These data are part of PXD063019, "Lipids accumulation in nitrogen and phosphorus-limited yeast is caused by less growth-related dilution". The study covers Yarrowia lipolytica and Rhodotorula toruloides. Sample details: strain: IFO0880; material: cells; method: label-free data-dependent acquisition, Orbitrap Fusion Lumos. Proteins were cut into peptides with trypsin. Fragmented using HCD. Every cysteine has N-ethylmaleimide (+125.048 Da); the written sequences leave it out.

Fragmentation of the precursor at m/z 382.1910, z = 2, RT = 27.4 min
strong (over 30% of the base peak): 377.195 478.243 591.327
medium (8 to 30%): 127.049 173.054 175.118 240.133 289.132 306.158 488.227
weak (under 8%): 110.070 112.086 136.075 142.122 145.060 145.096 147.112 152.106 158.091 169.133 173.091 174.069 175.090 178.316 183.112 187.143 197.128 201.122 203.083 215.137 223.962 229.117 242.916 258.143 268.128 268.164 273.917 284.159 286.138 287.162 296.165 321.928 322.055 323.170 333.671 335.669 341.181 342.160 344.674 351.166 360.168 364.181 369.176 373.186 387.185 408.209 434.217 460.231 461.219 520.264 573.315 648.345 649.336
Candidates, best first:
* GDLTAMR: 98%
Mods: none | Calculated monoisotopic mass: 762.3694 Da | Bond coverage: 5 of 6 | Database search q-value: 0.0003 | Neutral mass: 762.367 Da
Peaks accounted for: 175.118 y1; 306.158 y2; 377.195 y3; 478.243 y4; 591.327 y5; 296.165 y5(2+); 173.054 b2; 286.138 b3; 387.185 b4; 158.091 y1-NH3; 289.132 y2-NH3; 360.168 y3-NH3; 460.231 y4-H2O; 461.219 y4-NH3; 573.315 y5-H2O; 287.162 y5-H2O(2+); 344.674 y6-H2O(2+); 268.128 b3-H2O; 369.176 b4-H2O; 145.060 a2; 258.143 a3; 373.186 precursor-H2O(2+); 145.096 int TA-CO; 173.091 int TA; 175.090 int AM-CO; 187.143 int LT-CO; 197.128 int LT-H2O; 201.122 int DL-CO; 203.083 int AM; 215.137 int LT; 229.117 int DL; 112.086 immonium R-NH3